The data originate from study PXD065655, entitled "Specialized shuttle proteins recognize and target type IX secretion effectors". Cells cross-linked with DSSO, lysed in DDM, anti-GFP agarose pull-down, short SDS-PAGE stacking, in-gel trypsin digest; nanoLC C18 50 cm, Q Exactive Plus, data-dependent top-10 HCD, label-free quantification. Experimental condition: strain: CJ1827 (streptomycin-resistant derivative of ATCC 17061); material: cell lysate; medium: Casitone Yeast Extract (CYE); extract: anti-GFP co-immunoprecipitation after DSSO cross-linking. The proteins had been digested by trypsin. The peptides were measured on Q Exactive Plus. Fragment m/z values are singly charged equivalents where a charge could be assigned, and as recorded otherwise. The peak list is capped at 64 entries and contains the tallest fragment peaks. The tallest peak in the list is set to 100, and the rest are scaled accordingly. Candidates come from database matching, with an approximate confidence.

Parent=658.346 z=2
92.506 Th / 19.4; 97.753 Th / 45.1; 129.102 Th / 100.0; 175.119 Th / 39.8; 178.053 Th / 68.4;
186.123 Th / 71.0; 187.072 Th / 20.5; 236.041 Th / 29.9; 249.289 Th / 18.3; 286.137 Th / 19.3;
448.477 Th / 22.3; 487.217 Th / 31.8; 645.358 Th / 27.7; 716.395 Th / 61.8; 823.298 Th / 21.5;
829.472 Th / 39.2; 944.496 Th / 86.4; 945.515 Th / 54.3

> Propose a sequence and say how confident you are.
  DAGKDIALEVER (confident)

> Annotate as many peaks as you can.
y8 944.50, y6 716.40, y1 175.12, y7 829.47, b5 487.22, y5 645.36, b2 187.07

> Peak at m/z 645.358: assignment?
The identity of the m/z 645.358 peak is y5: the last 5 residues (LEVER), charge 1+.

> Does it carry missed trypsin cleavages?
The chain stayed uncut after K4, which makes 1.

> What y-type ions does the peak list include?
y1, y5, y6, y7 and y8.

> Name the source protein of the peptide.
Tail-specific protease (BKM63_08145, A0A1J7CML4), residues 396 to 407; it is shared, with other genes numbering 1.